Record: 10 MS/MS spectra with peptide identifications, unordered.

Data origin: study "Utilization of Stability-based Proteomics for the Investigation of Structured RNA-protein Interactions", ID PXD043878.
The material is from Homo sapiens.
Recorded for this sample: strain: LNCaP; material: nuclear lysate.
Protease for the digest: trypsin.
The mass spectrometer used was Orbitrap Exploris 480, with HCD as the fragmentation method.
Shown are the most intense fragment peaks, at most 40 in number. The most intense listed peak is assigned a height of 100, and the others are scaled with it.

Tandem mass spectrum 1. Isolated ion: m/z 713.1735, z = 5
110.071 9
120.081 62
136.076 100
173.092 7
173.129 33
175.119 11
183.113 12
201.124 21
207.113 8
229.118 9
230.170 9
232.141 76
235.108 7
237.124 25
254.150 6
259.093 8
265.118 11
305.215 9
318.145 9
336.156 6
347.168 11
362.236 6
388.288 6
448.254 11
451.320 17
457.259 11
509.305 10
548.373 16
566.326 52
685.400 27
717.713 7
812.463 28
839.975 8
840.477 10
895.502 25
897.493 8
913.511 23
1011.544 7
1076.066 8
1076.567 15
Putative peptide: (+304.21)-GFGFVTYATVEEVDAAM(+15.99)NARPHK(+304.21)VDGR [very likely]
Modifications: a TMTpro tag on the N-terminus, oxidation on M17 and a TMTpro tag on K23
Elemental formula: C145[13C]14H247N39[15N]4O47S
What each peak is: 110.071 (imm H); 120.081 (imm F); 136.076 (imm Y); 173.092 (int(AT)); 173.129 (int(VT-CO)); 175.119 (y1); 183.113 (int(VT-H2O)); 201.124 (int(VT)); 207.113 (int(YA-CO)); 229.118 (int(VE)); 232.141 (y2); 235.108 (int(YA)); 237.124 (int(TY-CO)); 259.093 (int(EE)); 265.118 (int(TY)); 305.215 (cleaved tag); 318.145 (int(TYA-H2O)); 336.156 (int(TYA)); 347.168 (y3); 362.236 (b1); 509.305 (b2); 566.326 (b3); 812.463 (b5); 895.502 (b6-H2O); 913.511 (b6); 1076.567 (b7)

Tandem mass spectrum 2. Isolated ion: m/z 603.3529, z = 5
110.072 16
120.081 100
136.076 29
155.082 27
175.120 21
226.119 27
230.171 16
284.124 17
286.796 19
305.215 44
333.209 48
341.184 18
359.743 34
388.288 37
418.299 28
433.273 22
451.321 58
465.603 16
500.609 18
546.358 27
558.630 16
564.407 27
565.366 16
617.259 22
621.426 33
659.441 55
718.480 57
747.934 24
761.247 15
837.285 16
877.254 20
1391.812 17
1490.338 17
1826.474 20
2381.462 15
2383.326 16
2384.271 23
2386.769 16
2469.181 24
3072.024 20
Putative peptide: (+304.21)-QILLGPNTGLSGGM(+15.99)PGALPSLPGK(+304.21)I [very likely]
Modifications: a TMTpro tag on the N-terminus, oxidation on M14 and a TMTpro tag on K24
Elemental formula: C123[13C]14H232N30[15N]4O38S
What each peak is: 226.119 (int(PGA)); 305.215 (cleaved tag); 359.743 (y4^2); 433.273 (b1); 546.358 (b2); 564.407 (y2); 621.426 (y3); 659.441 (b3); 718.480 (y4)

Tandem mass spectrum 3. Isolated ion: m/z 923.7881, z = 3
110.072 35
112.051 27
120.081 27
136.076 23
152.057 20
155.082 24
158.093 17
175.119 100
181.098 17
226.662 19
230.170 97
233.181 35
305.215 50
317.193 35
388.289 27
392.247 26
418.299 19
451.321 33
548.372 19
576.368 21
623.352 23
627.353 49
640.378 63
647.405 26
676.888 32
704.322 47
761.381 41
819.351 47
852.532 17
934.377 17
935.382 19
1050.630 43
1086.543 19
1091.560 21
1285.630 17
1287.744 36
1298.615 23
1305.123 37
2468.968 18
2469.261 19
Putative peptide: (+304.21)-SLAALSQIAYQRNDDDEEEAAR [very likely]
Modifications: a TMTpro tag on the N-terminus
Elemental formula: C109[13C]7H186N32[15N]2O44
What each peak is: 136.076 (imm Y); 158.093 (y1-NH3); 175.119 (y1); 305.215 (cleaved tag); 317.193 (y3); 392.247 (b1); 548.372 (a3); 576.368 (b3); 647.405 (b4); 704.322 (y6); 819.351 (y7); 934.377 (y8); 935.382 (y8 isotope)

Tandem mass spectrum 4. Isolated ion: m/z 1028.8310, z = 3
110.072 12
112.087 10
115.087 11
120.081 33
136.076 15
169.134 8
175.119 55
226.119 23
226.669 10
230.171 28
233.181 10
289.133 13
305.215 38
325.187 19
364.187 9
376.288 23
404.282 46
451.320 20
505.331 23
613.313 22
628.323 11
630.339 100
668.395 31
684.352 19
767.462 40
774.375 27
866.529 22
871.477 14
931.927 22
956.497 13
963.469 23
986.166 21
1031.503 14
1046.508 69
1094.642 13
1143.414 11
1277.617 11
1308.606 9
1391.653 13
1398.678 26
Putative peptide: (+304.21)-VTYVVLDEADRM(+15.99)FDM(+15.99)GFEPQVMR [very likely]
Modifications: a TMTpro tag on the N-terminus, oxidation on M12 and oxidation on M15
Elemental formula: C129[13C]7H211N31[15N]2O42S3
What each peak is: 112.087 (imm R-NH3); 120.081 (imm F); 136.076 (imm Y); 175.119 (y1); 226.119 (int(PQ)); 289.133 (y2-NH3); 305.215 (cleaved tag); 325.187 (int(PQV)); 364.187 (int(TYV)); 376.288 (a1); 404.282 (b1); 505.331 (b2); 613.313 (y5-NH3); 630.339 (y5); 668.395 (b3); 767.462 (b4); 866.529 (b5); 963.469 (y8); 1046.508 (y9-CH4SO); 1094.642 (b7); 1308.606 (y11-CH4SO)

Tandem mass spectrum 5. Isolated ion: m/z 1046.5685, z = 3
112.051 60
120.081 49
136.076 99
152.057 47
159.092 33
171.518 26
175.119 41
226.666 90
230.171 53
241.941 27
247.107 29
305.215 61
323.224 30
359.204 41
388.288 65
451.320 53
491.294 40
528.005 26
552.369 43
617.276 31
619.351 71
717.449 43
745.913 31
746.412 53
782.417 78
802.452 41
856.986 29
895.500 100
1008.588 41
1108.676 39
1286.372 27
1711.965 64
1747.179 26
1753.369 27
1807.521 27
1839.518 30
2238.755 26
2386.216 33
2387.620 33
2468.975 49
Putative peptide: (+304.21)-WQYLLM(+15.99)AAEPYETIAFK(+304.21)VPSR [very likely]
Modifications: a TMTpro tag on the N-terminus, oxidation on M6 and a TMTpro tag on K17
Elemental formula: C135[13C]14H227N29[15N]4O38S
What each peak is: 120.081 (imm F); 136.076 (imm Y); 159.092 (imm W); 175.119 (y1); 305.215 (cleaved tag); 359.204 (y3); 491.294 (b1); 619.351 (b2); 782.417 (b3); 895.500 (b4); 1008.588 (b5); 1108.676 (y7); 1711.965 (y12)

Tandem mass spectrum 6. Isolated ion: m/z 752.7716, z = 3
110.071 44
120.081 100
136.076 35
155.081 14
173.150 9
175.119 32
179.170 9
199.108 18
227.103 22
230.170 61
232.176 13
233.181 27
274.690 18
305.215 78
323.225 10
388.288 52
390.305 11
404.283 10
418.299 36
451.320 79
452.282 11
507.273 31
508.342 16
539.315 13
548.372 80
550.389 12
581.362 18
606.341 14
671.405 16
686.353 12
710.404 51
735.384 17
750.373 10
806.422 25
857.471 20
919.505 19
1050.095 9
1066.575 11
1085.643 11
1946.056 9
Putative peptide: (+304.21)-SDVEAIFSK(+304.21)YGK(+304.21) [near certain]
Modifications: a TMTpro tag on the N-terminus, a TMTpro tag on K9 and a TMTpro tag on K12
Elemental formula: C85[13C]21H169N17[15N]6O29
What each peak is: 120.081 (imm F); 136.076 (imm Y); 305.215 (cleaved tag); 451.320 (y1); 507.273 (b2); 508.342 (y2); 606.341 (b3); 671.405 (y3); 735.384 (b4); 806.422 (b5); 919.505 (b6); 1066.575 (b7)

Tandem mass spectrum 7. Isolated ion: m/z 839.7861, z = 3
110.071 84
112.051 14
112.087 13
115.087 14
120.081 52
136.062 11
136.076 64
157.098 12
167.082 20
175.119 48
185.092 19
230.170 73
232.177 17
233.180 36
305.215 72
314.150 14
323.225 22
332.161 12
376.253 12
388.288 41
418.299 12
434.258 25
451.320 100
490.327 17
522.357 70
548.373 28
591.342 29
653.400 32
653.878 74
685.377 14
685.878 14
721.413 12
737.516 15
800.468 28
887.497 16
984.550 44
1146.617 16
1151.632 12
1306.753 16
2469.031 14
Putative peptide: (+304.21)-K(+304.21)LEM(+15.99)EDYPSFMAK(+304.21) [near certain]
Modifications: a TMTpro tag on the N-terminus, a TMTpro tag on K1, oxidation on M4 and a TMTpro tag on K13
Elemental formula: C95[13C]21H184N18[15N]6O32S2
What each peak is: 120.081 (imm F); 136.076 (imm Y); 305.215 (cleaved tag); 314.150 (int(PSF-H2O)); 332.161 (int(PSF)); 451.320 (y1); 490.327 (b3^2); 522.357 (y2); 653.400 (y3); 685.878 (b6^2); 737.516 (b1); 800.468 (y4); 887.497 (y5); 984.550 (y6); 1306.753 (b6-CH4SO)

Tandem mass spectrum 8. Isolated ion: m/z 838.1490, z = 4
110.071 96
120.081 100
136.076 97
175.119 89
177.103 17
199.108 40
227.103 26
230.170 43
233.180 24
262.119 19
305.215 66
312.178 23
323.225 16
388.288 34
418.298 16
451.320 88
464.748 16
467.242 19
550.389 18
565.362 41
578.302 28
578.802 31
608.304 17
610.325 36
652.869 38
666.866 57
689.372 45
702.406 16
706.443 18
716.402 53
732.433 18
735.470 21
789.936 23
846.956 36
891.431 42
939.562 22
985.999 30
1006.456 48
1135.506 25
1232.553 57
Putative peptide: (+304.21)-GMDIERVNIVFNYDM(+15.99)PEDSDTYLHR [near certain]
Modifications: a TMTpro tag on the N-terminus and oxidation on M15
Elemental formula: C139[13C]7H222N36[15N]2O48S2
What each peak is: 110.071 (imm H); 120.081 (imm F); 136.076 (imm Y); 175.119 (y1); 199.108 (int(PE-CO)); 227.103 (int(PE)); 262.119 (int(FN)); 305.215 (cleaved tag); 312.178 (y2); 608.304 (b3); 610.325 (b8^2); 666.866 (b9^2); 689.372 (y5); 716.402 (b10^2); 789.936 (b11^2); 846.956 (b12^2); 891.431 (y7); 985.999 (b14^2); 1006.456 (y8); 1135.506 (y9); 1232.553 (y10)

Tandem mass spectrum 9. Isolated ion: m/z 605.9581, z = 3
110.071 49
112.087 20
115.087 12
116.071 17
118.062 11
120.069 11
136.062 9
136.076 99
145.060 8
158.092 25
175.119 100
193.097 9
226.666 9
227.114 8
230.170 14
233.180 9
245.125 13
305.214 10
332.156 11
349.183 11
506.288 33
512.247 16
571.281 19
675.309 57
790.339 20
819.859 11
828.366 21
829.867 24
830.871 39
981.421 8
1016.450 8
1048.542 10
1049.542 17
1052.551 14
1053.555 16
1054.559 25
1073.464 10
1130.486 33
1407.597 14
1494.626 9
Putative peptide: (+304.21)-SGGYGGSRDYYSSR [very likely]
Modifications: a TMTpro tag on the N-terminus
Elemental formula: C71[13C]7H115N21[15N]2O27
What each peak is: 112.087 (imm R-NH3); 136.076 (imm Y); 145.060 (int(GS)); 158.092 (y1-NH3); 175.119 (y1); 245.125 (y2-NH3); 305.214 (cleaved tag); 332.156 (y3-NH3); 349.183 (y3); 506.288 (b3); 512.247 (y4); 571.281 (b9^2); 675.309 (y5); 790.339 (y6); 1016.450 (y8-NH3); 1073.464 (y9-NH3); 1130.486 (y10-NH3); 1407.597 (y13-NH3)

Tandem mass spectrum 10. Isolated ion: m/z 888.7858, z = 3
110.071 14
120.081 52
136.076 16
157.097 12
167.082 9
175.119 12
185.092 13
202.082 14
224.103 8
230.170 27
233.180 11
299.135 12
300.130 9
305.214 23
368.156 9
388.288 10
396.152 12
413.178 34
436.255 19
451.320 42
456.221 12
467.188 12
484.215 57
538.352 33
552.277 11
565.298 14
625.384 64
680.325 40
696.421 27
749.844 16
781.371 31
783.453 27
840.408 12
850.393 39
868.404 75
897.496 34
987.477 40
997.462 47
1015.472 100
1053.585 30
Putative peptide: (+304.21)-MEDTSFPSGGNAIGVNSASSK(+304.21) [near certain]
Modifications: a TMTpro tag on the N-terminus and a TMTpro tag on K21
Elemental formula: C100[13C]14H184N26[15N]4O40S
What each peak is: 120.081 (imm F); 157.097 (int(GV)); 167.082 (int(PS-H2O)); 185.092 (int(PS)); 202.082 (int(NS)); 299.135 (int(PSGG)); 300.130 (int(GGNA)); 305.214 (cleaved tag); 413.178 (int(PSGGN)); 436.255 (b1); 451.320 (y1); 484.215 (int(PSGGNA)); 538.352 (y2); 565.298 (b2); 625.384 (y3); 680.325 (b3); 696.421 (y4); 781.371 (b4); 783.453 (y5); 840.408 (a5); 850.393 (b5-H2O); 868.404 (b5); 897.496 (y6); 987.477 (a6); 997.462 (b6-H2O); 1015.472 (b6); 1053.585 (y8)